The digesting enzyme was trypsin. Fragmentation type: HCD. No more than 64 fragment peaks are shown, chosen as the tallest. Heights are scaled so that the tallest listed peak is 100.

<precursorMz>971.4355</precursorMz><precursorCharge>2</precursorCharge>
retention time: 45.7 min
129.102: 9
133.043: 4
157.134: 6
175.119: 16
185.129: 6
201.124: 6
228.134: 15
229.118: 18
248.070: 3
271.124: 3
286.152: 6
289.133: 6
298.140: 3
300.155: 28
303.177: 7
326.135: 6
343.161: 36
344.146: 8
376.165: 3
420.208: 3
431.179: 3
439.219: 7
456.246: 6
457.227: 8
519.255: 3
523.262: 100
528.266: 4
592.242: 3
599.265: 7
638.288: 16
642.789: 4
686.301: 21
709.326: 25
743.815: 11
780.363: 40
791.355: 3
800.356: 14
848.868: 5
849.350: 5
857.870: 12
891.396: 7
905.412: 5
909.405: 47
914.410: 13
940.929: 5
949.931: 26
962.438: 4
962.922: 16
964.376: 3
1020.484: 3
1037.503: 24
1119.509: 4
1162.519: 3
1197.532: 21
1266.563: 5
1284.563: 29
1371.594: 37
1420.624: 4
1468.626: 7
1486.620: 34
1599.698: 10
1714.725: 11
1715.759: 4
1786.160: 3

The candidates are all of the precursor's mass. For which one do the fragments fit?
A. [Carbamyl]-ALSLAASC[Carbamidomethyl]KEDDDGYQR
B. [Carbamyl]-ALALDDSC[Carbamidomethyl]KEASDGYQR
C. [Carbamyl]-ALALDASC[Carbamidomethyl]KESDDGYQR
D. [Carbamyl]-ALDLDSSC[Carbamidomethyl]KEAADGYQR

D fits best. Compare the matched b and y ions: 8 for A, 8 for B, 8 for C and 25 for D.

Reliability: 0.99
Matched peaks: 523.262 is y4; 909.405 is y8; 780.363 is y7; 1371.594 is y12; 343.161 is b3; 1486.620 is y13; 1284.563 is y11; 709.326 is y6; 1037.503 is y9; 686.301 is y12^2+; 1197.532 is y10; 229.118 is internal LD; 962.922 is p-NH3^2+; 175.119 is y1; 638.288 is y5; 228.134 is b2; 800.356 is y14^2+; 914.410 is y16^2+; 857.870 is y15^2+; 1714.725 is y15; 743.815 is y13^2+; 1599.698 is y14; 457.227 is internal LDLD; 344.146 is internal DLD; 891.396 is y8-H2O; 303.177 is y2; 599.265 is y10^2+; 201.124 is internal LD-CO; 286.152 is y2-NH3; 456.246 is b4; 289.133 is internal C[Carbamidomethyl]K; 848.868 is y15-H2O^2+; 1266.563 is y11-H2O; 905.412 is y16-H2O^2+; 849.350 is y15-NH3^2+; 133.043 is imm(C(cam)); 642.789 is y11^2+; 376.165 is internal SC[Carbamidomethyl]K; 248.070 is internal SC[Carbamidomethyl]; 791.355 is y14-H2O^2+; 519.255 is y9^2+; 431.179 is internal DLDS